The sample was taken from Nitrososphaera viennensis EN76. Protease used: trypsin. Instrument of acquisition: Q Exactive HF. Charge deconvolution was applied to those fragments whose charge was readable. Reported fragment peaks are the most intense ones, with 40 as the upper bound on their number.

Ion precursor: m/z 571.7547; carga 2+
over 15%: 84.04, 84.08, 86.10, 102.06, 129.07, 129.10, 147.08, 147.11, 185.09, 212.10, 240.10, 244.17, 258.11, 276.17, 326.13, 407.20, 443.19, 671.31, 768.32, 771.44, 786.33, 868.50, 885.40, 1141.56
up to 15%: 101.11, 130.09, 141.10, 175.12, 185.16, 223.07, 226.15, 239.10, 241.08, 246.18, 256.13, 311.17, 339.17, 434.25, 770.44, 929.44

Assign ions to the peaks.
Imm-E-H2O 84.04; Imm-K-NH3 84.08; Imm-K 101.11; a1+ 102.06; y1-H2O+ 129.10; y1-NH3+ 130.09; y1+ 147.11; y2-H2O+ 226.15; b2-H2O+ 240.10; b2-NH3+ 241.08; y2+ 244.17; b2+ 258.11; b3-H2O+ 339.17; y3+ 407.20; y5+ 671.31; y6-H2O+ 768.32; y6+ 786.33; y7+ 885.40

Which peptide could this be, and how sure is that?
1) EQVDTYM(diox)PK 90%

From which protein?
Protein translocase subunit SecY (secY, A0A060HJD1), residues 461 to 469.

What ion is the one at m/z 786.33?
m/z 786.33 is due to y6+, that is, the last 6 residues (DTYMPK), charge 1+.

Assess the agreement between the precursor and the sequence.
Error in ppm: -1.1 (calculated m/z 571.7553).